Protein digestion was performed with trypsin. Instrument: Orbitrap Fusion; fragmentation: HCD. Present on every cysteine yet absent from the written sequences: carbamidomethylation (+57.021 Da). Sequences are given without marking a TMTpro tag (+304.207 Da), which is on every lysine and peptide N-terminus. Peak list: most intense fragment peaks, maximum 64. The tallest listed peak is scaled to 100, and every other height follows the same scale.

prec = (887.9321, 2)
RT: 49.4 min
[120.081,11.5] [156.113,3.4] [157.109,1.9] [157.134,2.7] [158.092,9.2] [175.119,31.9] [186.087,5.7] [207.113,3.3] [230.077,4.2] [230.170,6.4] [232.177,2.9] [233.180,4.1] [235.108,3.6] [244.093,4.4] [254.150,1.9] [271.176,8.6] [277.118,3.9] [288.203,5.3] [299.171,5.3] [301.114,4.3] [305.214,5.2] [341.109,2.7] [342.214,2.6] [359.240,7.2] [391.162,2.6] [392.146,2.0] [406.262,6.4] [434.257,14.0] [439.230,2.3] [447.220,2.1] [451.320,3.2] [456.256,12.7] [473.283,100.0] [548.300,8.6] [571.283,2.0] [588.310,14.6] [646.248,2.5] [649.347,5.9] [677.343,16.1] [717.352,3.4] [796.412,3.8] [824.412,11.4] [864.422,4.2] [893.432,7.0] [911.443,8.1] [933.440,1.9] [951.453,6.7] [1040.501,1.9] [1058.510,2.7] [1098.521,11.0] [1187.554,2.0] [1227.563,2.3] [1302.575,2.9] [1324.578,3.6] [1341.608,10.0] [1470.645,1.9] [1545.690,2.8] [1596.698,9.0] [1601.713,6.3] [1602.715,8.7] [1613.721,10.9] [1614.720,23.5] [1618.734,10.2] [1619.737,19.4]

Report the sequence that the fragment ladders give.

In neutral form, the 2+ precursor at m/z 887.9321 has a mass of 1773.850 Da.

We read the y series from the C-terminus, starting from water plus a proton (19.018):
y1 175.119: +156.101 = R
y2 288.203: +113.084 = L/I
y3 359.240: +71.037 = A
y4 473.283: +114.043 = N
y5 588.310: +115.027 = D
y6 717.352: +129.042 = E
y7 864.422: +147.070 = F
y8 951.453: +87.031 = S
y9 1098.521: +147.068 = F
y10 1227.563: +129.042 = E
y11 1341.608: +114.045 = N
Difference between MH+ and the last y ion: 433.25 = E with the terminal +304.21

Stepping through the b ions from the N-terminus, beginning from a proton (1.007):
b1 434.257: +433.250 = E with the terminal +304.21
b2 548.300: +114.043 = N
b3 677.343: +129.043 = E
b4 824.412: +147.069 = F
b5 911.443: +87.031 = S
b6 1058.510: +147.067 = F
b7 1187.554: +129.044 = E
b8 1302.575: +115.021 = D

Record: peptide ENEFSFEDNAIR, matched; mass 1773.849 Da, calculated. Caveat: nothing in these steps tells L from I.

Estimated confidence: high
Marked peaks: 473.283: y4, 175.119: y1, 677.343: b3, 588.310: y5, 434.257: b1, 456.256: y4-17, 120.081: imm. F, 824.412: b4, 1098.521: y9, 1341.608: y11, 158.092: y1-17, 548.300: b2, 271.176: y2-17, 911.443: b5, 359.240: y3, 893.432: b5-18, 951.453: y8, 406.262: a1, 649.347: a3, 186.087: NA internal, 299.171: NAI internal, 288.203: y2, 305.214: whole tag, 244.093: NE internal, 301.114: DNA internal, 864.422: y7, 230.077: DN internal, 277.118: EF internal, 796.412: a4, 235.108: FS internal, 1324.578: y11-17, 717.352: y6, 207.113: FS-28 internal, 1302.575: b8, 1058.510: b6, 342.214: y3-17, 391.162: NEF internal, 1227.563: y10, 571.283: y5-17, 1187.554: b7, 392.146: FED internal, 1040.501: b6-18, 933.440: y8-18, 157.109: y1-18, 1470.645: b10-17